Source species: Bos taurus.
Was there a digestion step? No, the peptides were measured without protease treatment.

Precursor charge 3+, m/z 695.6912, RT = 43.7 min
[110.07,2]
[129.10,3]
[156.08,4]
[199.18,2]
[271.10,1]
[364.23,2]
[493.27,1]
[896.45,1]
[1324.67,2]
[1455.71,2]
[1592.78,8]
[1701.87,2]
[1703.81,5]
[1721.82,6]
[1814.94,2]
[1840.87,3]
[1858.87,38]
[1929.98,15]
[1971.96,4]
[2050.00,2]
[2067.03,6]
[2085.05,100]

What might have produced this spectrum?
* LIHEHMVITDRIENIDH: 99%

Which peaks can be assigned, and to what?
156.08 -> y1; 271.10 -> y2; 896.45 -> y7; 1324.67 -> y11; 1455.71 -> y12; 1592.78 -> y13; 1721.82 -> y14; 1858.87 -> y15; 1971.96 -> y16; 364.23 -> b3; 493.27 -> b4; 1701.87 -> b14; 1814.94 -> b15; 1929.98 -> b16; 1703.81 -> y14-18; 1840.87 -> y15-18; 199.18 -> a2; 2085.05 -> parent; 110.07 -> immonium H

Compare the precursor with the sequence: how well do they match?
The theoretical value, m/z 695.6897, yields a relative error of +2.1 ppm.